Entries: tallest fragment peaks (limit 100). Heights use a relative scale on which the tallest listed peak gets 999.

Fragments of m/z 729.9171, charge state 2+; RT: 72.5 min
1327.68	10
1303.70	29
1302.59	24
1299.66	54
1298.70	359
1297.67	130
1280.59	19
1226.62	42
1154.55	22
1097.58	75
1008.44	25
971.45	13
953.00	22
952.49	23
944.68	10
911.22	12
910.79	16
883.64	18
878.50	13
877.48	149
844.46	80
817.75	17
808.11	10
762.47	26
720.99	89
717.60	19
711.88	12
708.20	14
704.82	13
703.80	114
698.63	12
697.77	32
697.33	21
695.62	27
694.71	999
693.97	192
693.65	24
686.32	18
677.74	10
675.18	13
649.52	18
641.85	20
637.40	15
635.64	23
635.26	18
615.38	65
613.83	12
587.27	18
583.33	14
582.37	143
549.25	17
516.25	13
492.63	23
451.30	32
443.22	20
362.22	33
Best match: (tmtpro)-GPGVFDMK(tmtpro)
Certainty: 0.99
Mods: a TMTpro tag on the N-terminus and a TMTpro tag on K8
Chemical formula: C54[13C]14H109N11[15N]4O17S
Theoretical neutral mass: 1457.8198 Da
Precursor mass error: -0.1 ppm
Matched intensity: 23%
Bond coverage: 5 of 7
Protein match: Putative peptidase (KY5_7738, A0A291QML6)
Species: Streptomyces formicae
Fragment annotation: b1 at 362.22 | y1 at 451.30 | y2 at 582.37 | y2 isotope at 583.33 | b4 at 615.38 | y3 at 697.33 | precursor-H2O^2 at 720.99 | b5 at 762.47 | y4 at 844.46 | b6 at 877.48 | b6 isotope at 878.50 | b7 at 1008.44 | y7 at 1097.58

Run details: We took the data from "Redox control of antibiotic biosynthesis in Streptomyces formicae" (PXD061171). The sample was prepared from Streptomyces formicae. Digestion: trypsin. The peptide ions were fragmented by CID; the mass spectrometer was Orbitrap Eclipse. The fragment scans are low resolution (about ±0.5 m/z).